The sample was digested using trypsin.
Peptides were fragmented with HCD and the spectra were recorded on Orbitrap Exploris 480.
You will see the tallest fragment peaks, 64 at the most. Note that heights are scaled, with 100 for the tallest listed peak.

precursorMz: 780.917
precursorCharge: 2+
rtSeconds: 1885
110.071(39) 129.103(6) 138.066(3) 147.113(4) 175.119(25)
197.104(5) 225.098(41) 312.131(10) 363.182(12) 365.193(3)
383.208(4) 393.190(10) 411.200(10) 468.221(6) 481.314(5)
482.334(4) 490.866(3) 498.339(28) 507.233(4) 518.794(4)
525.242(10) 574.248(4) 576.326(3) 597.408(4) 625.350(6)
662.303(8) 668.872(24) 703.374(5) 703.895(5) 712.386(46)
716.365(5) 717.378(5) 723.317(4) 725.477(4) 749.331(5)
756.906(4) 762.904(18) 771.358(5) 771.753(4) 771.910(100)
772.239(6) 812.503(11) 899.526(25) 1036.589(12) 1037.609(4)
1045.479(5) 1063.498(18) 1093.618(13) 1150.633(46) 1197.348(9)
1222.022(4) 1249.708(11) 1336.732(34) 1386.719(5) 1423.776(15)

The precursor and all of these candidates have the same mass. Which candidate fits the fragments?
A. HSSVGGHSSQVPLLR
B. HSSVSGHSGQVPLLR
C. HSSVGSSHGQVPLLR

Answer: A

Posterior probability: 0.99
Marked peaks: 771.910 -> parent-H2O²⁺, 712.386 -> y14²⁺, 1150.633 -> y11, 225.098 -> b2, 110.071 -> Imm-H, 1336.732 -> y13, 498.339 -> y4, 899.526 -> y8, 175.119 -> y1, 668.872 -> y13²⁺, 1063.498 -> b11, 1423.776 -> y14, 1093.618 -> y10, 1036.589 -> y9, 1249.708 -> y12, 812.503 -> y7, 393.190 -> b4-H2O, 312.131 -> b3, 411.200 -> b4, 525.242 -> b6, 662.303 -> b7, 625.350 -> y12²⁺, 468.221 -> b5, 481.314 -> y4-NH3, 197.104 -> a2, 703.374 -> y14-H2O²⁺, 749.331 -> b8, 1045.479 -> b11-H2O, 1386.719 -> b14, 507.233 -> b6-H2O, 597.408 -> y5, 725.477 -> y6, 518.794 -> y9²⁺